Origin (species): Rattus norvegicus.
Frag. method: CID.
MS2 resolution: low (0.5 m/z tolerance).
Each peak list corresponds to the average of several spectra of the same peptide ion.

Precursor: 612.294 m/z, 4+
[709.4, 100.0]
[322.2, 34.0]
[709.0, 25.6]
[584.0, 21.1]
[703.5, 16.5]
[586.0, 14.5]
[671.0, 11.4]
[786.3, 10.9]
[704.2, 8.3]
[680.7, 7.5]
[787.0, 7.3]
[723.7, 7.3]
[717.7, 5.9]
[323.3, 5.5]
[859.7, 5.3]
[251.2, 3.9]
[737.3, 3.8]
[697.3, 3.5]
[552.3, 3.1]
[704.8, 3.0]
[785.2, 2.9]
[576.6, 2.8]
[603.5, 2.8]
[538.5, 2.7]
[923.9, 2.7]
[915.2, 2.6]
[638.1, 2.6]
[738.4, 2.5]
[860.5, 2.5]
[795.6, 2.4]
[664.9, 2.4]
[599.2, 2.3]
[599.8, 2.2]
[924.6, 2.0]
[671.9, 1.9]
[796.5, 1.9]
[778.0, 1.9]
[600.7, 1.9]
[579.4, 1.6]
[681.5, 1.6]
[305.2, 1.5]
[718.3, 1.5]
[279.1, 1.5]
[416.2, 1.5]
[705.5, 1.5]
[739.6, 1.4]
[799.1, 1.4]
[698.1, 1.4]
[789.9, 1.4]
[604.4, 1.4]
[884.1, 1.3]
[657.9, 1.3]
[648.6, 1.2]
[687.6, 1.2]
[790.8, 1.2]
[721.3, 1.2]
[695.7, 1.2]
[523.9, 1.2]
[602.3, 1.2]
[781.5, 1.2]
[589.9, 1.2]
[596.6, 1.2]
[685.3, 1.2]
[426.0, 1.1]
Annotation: y2 (322.2) | y4 (552.3) | y6 (737.3) | y10++ (576.6) | y13++ (785.2) | b9++ (584.0) | b17+++ (671.0) | b18+++ (709.4) | a2 (251.2)
Putative IDs:
1) DYEKDKVC[Carbamidomethyl]QELSTLGKDDFR (prob. 99%)
Chemical formula: C104H164N28O38S | Calculated mass: 2445.1482 Da | Protein match: Vitamin D-binding protein (Gc, P04276) | Order taken from the database: D1-V7, C8-Q9, L11-L14, G15-K16, F19-R20